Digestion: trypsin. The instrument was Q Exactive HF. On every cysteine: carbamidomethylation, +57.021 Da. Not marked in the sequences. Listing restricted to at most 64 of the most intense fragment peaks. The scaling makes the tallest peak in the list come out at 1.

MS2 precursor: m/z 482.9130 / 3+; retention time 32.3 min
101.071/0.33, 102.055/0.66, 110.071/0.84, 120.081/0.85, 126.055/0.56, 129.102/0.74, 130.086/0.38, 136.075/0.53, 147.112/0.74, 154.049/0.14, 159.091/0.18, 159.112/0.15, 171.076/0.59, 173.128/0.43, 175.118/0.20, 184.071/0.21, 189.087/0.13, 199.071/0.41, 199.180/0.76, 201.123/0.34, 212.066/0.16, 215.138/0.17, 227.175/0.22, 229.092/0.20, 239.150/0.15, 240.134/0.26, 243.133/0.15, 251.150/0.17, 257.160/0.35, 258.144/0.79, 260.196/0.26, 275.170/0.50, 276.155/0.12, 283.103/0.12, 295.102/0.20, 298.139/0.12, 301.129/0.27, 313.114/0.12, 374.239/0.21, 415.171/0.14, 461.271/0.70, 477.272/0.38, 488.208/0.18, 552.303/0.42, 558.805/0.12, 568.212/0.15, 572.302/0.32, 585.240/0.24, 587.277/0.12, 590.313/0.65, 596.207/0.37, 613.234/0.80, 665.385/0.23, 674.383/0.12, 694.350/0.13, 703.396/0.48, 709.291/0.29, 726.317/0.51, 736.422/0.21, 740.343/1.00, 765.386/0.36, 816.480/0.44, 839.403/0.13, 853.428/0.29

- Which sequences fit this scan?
  ESNYHLLESVQK
Chance of being right: 99%

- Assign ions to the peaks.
  101.07 Imm-Q
102.06 a1
110.07 Imm-H
129.10 y1-H2O
130.09 y1-NH3
136.08 Imm-Y
147.11 y1
189.09 a2
199.07 b2-H2O
199.18 internal LL-CO
215.14 internal LE-CO
227.18 internal LL
243.13 internal LE
251.15 internal HL
257.16 y2-H2O
258.14 y2-NH3
275.17 y2
301.13 internal YH
313.11 b3-H2O
374.24 y3
415.17 internal NYH
461.27 y4
477.27 y8^2+
558.81 y9^2+
572.30 y5-H2O
590.31 y5
613.23 b5-H2O
703.40 y6
726.32 b6-H2O
816.48 y7
839.40 b7-H2O

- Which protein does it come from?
  Glutamate dehydrogenase (LOC116298534, A0A6P8ICS6, Actinia tenebrosa), residues 443 to 454.

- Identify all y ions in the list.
  y1, y2, y3, y4, y5, y6, y7, y8 and y9.

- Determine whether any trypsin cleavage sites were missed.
  None were missed.